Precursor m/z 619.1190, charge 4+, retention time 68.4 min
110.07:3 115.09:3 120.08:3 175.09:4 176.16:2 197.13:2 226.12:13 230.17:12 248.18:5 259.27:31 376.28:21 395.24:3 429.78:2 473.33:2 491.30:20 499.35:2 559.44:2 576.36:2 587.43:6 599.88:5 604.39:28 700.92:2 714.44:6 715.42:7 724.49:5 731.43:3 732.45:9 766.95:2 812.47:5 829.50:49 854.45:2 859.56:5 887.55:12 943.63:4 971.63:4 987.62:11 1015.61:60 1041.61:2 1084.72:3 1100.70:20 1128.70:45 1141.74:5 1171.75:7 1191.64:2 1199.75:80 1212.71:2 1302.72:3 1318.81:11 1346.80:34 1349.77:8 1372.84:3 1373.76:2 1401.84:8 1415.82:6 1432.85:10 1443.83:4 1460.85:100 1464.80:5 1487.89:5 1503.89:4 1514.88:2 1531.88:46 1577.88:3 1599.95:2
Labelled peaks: y1 at 376.28, y2 at 491.30, y3 at 604.39, y4 at 732.45, y5 at 829.50, b1 at 587.43, b2 at 724.49, b3 at 887.55, b4 at 1015.61, b5 at 1128.70, b7 at 1346.80, b8 at 1460.85, b9 at 1531.88, y4-H2O at 714.44, y4-NH3 at 715.42, y5-NH3 at 812.47, b8-NH3 at 1443.83, a1 at 559.44, a3 at 859.56, a4 at 987.62, a5 at 1100.70, a7 at 1318.81, a8 at 1432.85, a9 at 1503.89, int. PQ at 226.12, imm. H at 110.07, imm. F at 120.08, whole tag at 230.17
Plausible peptides: {"[TMT6plex]-K[TMT6plex]HYQIAFNAIPQIDK[TMT6plex]": "99%"}
Modified residues: a TMT 6/10/11-plex tag on the N-terminus, a TMT 6/10/11-plex tag on K1 and a TMT 6/10/11-plex tag on K15
Formula: C107[13C]12H188N25[15N]3O28
Calculated mass: 2472.4461 Da
Matched intensity: 71%
Cleavages seen: 13 of 14
Source protein: Aspartate-semialdehyde dehydrogenase (asd, Q04797)
Residues: 195-209

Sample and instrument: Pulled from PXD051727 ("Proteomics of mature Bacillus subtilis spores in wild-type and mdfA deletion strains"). Taxon: Bacillus subtilis PY79. Recorded for this sample: strain: PY79; material: mature spores; extract: high pH reversed-phase peptide fraction; fraction: 7. Digestion protease: trypsin. Measurements were performed with Orbitrap Fusion as the instrument.